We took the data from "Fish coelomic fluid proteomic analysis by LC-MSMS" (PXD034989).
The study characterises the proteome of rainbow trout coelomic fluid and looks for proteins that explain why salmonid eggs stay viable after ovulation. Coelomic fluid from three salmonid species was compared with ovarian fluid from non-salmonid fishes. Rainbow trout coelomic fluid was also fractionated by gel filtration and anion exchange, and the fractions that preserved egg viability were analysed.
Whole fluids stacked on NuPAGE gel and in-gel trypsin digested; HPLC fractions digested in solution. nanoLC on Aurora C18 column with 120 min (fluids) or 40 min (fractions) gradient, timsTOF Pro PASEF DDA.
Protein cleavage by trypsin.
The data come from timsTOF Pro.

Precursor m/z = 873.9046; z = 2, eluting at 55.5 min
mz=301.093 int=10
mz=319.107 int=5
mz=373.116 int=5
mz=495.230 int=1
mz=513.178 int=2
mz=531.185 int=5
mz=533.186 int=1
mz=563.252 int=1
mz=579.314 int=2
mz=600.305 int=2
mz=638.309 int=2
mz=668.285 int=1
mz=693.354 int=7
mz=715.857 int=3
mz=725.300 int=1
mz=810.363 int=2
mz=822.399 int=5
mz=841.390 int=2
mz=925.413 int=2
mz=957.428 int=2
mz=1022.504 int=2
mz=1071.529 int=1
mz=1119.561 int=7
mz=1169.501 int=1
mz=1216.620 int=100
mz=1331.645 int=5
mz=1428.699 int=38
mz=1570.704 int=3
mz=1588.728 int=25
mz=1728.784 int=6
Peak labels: b3-H2O 301.093; b3 319.107; int(C(cam)PD) 373.116; b5-H2O 513.178; b5 531.185; y5 579.314; y11-NH3^2 600.305; int(PPSIEN) 638.309; y6 693.354; y7 822.399; b9 925.413; y10 1119.561; y11 1216.620; y12 1331.645; y13 1428.699; y14-H2O 1570.704; y14 1588.728
Match: ASC(cam)PDPPSIENGDFIK, 99%
PTMs: carbamidomethylation on C3
Formula: C75H115N19O27S
Theoretical neutral mass: 1745.7931 Da
Share of listed intensity explained: 90%
Residues the ladder does not order: A1-S2, P7-I9, G12-K16